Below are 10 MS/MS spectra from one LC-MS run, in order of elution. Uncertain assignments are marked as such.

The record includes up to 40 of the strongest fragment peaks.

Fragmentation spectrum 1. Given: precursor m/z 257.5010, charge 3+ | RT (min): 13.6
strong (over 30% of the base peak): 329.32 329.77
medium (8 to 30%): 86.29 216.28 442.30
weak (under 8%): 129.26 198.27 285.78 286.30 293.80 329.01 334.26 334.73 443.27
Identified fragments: 86.29 [imm L/I] | 285.78 [y5 2+] | 329.32 [b3 or y6 2+] | 442.30 [y4] | 443.27 [y4 isotope]
Sequence: ISKPGLR [moderate]
Observed mass: 769.481 Da

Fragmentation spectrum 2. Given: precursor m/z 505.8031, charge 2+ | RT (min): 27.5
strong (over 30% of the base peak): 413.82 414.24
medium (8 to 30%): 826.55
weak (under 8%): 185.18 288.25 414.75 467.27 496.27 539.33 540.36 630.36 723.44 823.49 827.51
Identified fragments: 185.18 [b2] | 288.25 [y2] | 413.82 [y7 2+] | 630.36 [y5] | 723.44 [b7] | 826.55 [y7] | 827.51 [y7 isotope]
Sequence: LAPVNLDIR [high]
Elemental formula: C45H79N13O13
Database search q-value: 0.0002
From protein: Extracellular solute-binding protein, family 5 (Blon_2012, B7GUD3)
Observed mass: 1009.592 Da

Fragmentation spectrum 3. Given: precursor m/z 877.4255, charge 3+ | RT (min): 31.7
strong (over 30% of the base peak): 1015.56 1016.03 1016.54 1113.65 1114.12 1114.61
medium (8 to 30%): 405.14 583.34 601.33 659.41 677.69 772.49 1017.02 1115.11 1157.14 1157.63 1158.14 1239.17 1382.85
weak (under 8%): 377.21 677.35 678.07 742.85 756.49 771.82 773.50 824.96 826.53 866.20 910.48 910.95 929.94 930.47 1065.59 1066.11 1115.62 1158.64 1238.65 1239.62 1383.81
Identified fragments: 377.21 [a4] | 405.14 [b4] | 583.34 [b6-H2O] | 601.33 [b6] | 659.41 [y7] | 677.69 [y14 2+ or y20 3+] | 771.82 [y23 3+] | 772.49 [y8] | 773.50 [y8 isotope] | 910.48 [y18 2+] | 929.94 [b18 2+] | 1015.56 [y20 2+] | 1113.65 [y22 2+] | 1157.14 [y23 2+] | 1238.65 [y24 2+]
Sequence: GPYSPVPLGDYMSGSNHVLPTGGTAR [high]
Elemental formula: C115H176N32O37S
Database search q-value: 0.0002
From protein: Histidinol dehydrogenase (hisD, Q8G4S9)
Observed mass: 2629.255 Da

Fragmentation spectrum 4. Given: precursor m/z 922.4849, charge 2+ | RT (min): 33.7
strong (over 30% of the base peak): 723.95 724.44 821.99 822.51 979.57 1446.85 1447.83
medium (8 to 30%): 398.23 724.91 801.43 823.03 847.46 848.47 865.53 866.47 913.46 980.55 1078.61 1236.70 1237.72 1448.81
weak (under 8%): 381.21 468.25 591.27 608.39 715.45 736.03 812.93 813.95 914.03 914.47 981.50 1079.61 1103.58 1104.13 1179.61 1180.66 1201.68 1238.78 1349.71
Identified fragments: 381.21 [b4-NH3] | 398.23 [b4] | 591.27 [b6-NH3] | 608.39 [b6] | 723.95 [y13 2+] | 821.99 [y15 2+] | 847.46 [b9-H2O] | 848.47 [b9-NH3] | 865.53 [b9] | 866.47 [b9 isotope] | 913.46 [precursor-H2O 2+] | 979.57 [y8] | 980.55 [y8 isotope] | 1078.61 [y9] | 1079.61 [y9 isotope] | 1179.61 [y10] | 1236.70 [y11] | 1237.72 [y11 isotope] | 1349.71 [y12] | 1446.85 [y13] | 1447.83 [y13 isotope]
Sequence: NSPVPIGTVPMYQALEK [high]
Elemental formula: C83H134N20O25S
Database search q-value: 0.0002
From protein: Thiamine biosynthesis bifunctional protein ThiEC (thiE/thiC, Q8G7X1)
Observed mass: 1842.955 Da

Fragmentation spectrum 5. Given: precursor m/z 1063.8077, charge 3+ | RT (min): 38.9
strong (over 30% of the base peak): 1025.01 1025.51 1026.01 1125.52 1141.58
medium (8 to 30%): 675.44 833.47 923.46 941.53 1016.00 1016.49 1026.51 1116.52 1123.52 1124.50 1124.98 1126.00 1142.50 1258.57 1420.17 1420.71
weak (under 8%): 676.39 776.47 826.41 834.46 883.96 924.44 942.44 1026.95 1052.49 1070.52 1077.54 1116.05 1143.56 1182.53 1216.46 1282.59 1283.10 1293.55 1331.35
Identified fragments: 675.44 [y6] | 676.39 [y6 isotope] | 776.47 [y7] | 826.41 [y16 2+] | 833.47 [y8] | 834.46 [y8 isotope] | 923.46 [b8-H2O] | 924.44 [b8-H2O isotope] | 941.53 [b8] | 942.44 [b8 isotope] | 1016.00 [y19-H2O 2+] | 1025.01 [y19 2+] | 1052.49 [b9-H2O] | 1070.52 [b9] | 1077.54 [y10] | 1116.05 [y21-H2O 2+] | 1123.52 [b10-H2O] | 1124.50 [b10-H2O isotope] | 1124.98 [y21 2+] | 1141.58 [b10] | 1142.50 [b10 isotope] | 1282.59 [y24 2+] | 1293.55 [y12] | 1420.17 [b26 2+]
Sequence: SFYEVDSIEAPWNSGVDSEEDGTPNIGFK [high]
Elemental formula: C141H201N33O52
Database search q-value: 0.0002
From protein: Glutamine synthetase (Blon_1893, B7GTQ8)
Observed mass: 3188.401 Da

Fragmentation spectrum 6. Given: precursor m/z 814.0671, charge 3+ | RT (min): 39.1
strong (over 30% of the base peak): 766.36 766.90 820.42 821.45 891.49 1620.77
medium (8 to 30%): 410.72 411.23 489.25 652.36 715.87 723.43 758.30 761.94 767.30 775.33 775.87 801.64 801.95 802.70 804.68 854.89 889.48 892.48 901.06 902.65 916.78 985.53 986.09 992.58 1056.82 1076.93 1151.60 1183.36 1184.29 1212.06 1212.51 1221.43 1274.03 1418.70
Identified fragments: 410.72 [y7 2+] | 489.25 [y4] | 652.36 [y5] | 723.43 [y6] | 766.36 [b15-H2O 2+] | 775.87 [b15 2+] | 801.95 [b16-H2O 2+] | 820.42 [y7] | 821.45 [y7 isotope] | 854.89 [y16 2+] | 891.49 [y8] | 892.48 [y8 isotope] | 985.53 [y18 2+] | 1076.93 [b21 2+] | 1221.43 [b12] | 1620.77 [b16]
Sequence: GGNEINFGDFGIQSLAPAYVTNR [high]
Elemental formula: C108H162N30O35
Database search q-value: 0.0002
From protein: Large ribosomal subunit protein uL16 (rplP, B7GND3)
Observed mass: 2439.179 Da

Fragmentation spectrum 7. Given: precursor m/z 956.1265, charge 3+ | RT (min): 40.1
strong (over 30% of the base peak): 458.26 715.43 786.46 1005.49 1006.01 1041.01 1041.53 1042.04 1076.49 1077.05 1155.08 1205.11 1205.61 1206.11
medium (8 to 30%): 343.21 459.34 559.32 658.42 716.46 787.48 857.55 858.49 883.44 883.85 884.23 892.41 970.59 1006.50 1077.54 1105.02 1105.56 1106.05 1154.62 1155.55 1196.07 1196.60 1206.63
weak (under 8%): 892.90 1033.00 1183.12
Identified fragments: 343.21 [y3] | 458.26 [y4] | 459.34 [y4 isotope] | 559.32 [y5] | 658.42 [y6] | 715.43 [y7] | 716.46 [y7 isotope] | 786.46 [y8] | 787.48 [y8 isotope] | 857.55 [y9] | 858.49 [y9 isotope] | 883.44 [b17-H2O 2+] | 892.41 [b17 2+] | 970.59 [y10] | 1005.49 [b19 2+] | 1033.00 [y20 2+] | 1041.01 [b20 2+] | 1076.49 [b21 2+] | 1105.02 [b22 2+] | 1154.62 [b23 2+] | 1196.07 [b24-H2O 2+] | 1205.11 [b24 2+]
Sequence: SLPDGEGFNAATDTYEDLLAAGVTDPVK [high]
Elemental formula: C125H192N30O47
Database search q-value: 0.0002
From protein: Chaperonin GroEL (groEL, B7GPR8)
Observed mass: 2865.358 Da

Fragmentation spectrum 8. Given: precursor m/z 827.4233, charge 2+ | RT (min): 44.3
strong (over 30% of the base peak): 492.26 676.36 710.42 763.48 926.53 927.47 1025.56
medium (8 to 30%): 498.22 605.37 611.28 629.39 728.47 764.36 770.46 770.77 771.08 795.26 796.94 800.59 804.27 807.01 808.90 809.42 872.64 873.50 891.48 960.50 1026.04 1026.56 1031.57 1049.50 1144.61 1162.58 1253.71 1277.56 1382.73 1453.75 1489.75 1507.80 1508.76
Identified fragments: 492.26 [y4] | 498.22 [b5-H2O] | 605.37 [y5] | 611.28 [b6-H2O] | 629.39 [b6] | 676.36 [y6] | 710.42 [b7-H2O] | 728.47 [b7] | 763.48 [y7] | 764.36 [y7 isotope] | 873.50 [b8-H2O] | 891.48 [b8] | 926.53 [y8] | 927.47 [y8 isotope] | 960.50 [b9-H2O] | 1025.56 [y9] | 1031.57 [b10-H2O] | 1049.50 [b10] | 1144.61 [b11-H2O] | 1162.58 [b11] | 1253.71 [y11] | 1277.56 [b12] | 1382.73 [y12] | 1453.75 [y13] | 1489.75 [b14-H2O] | 1507.80 [b14] | 1508.76 [b14 isotope]
Sequence: SIAEDIVYSALDMVK [very high]
Elemental formula: C73H120N16O25S
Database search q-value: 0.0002
From protein: Small ribosomal subunit protein uS7 (rpsG, B7GU48)
Observed mass: 1652.832 Da

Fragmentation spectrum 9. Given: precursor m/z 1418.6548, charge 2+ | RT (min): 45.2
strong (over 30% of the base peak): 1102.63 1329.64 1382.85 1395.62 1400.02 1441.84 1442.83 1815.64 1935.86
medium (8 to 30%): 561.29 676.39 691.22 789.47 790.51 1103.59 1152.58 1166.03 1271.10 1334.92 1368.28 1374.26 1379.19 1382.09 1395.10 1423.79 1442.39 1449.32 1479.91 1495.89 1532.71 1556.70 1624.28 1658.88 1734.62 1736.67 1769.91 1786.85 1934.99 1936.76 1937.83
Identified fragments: 561.29 [y5] | 676.39 [y6] | 691.22 [b7] | 789.47 [y7] | 1102.63 [y10] | 1103.59 [y10 isotope] | 1166.03 [y21 2+] | 1374.26 [y25-H2O 2+] | 1382.85 [y25 2+] | 1395.62 [b13] | 1423.79 [y13-H2O] | 1441.84 [y13] | 1556.70 [y14] | 1734.62 [b16] | 1769.91 [y16-NH3] | 1786.85 [y16] | 1934.99 [b18] | 1935.86 [y17] | 1936.76 [y17 isotope]
Sequence: ATDAFNAPIC[+45.9877]ETDPEIAELLDSELGR [high]
From protein: Serine hydroxymethyltransferase (glyA, B7GTL3)
Observed mass: 2835.295 Da

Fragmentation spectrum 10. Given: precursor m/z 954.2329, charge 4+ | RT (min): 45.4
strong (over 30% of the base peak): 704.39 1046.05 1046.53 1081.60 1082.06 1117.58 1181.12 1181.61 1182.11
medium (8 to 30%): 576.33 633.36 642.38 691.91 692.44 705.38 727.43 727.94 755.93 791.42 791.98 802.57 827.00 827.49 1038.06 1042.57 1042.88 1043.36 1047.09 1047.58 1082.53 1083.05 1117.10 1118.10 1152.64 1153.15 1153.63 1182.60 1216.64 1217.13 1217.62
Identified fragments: 576.33 [y6] | 633.36 [b6] | 704.39 [b7] | 705.38 [b7 isotope] | 802.57 [y8] | 827.00 [b19 2+] | 1042.57 [b11] | 1046.05 [y19 2+] | 1081.60 [y20 2+] | 1117.10 [y21 2+] | 1152.64 [y22 2+] | 1181.12 [y23 2+] | 1216.64 [y24 2+]
Sequence: FDVEAAAPVAAVAAVAGAAAPAEEEKDEFDVILSAVGDK [high]
Elemental formula: C169H265N41O59
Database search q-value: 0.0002
From protein: Large ribosomal subunit protein bL12 (rplL, B7GNG8)
Observed mass: 3812.902 Da

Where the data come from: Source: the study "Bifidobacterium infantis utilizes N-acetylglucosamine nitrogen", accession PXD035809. Species in the dataset: Bifidobacterium longum subsp. infantis and Bifidobacterium longum subsp. infantis ATCC 15697 = JCM 1222 = DSM 20088. The sample: strain: ATCC 15697 (UMA 272); material: cells; medium: modified MRS with L-cysteine 0.03% only; time: mid-exponential phase. Enzyme: trypsin. The mass spectrometer used for acquisition was Orbitrap Fusion. Fragment masses are of low resolution, good to about 0.5 m/z.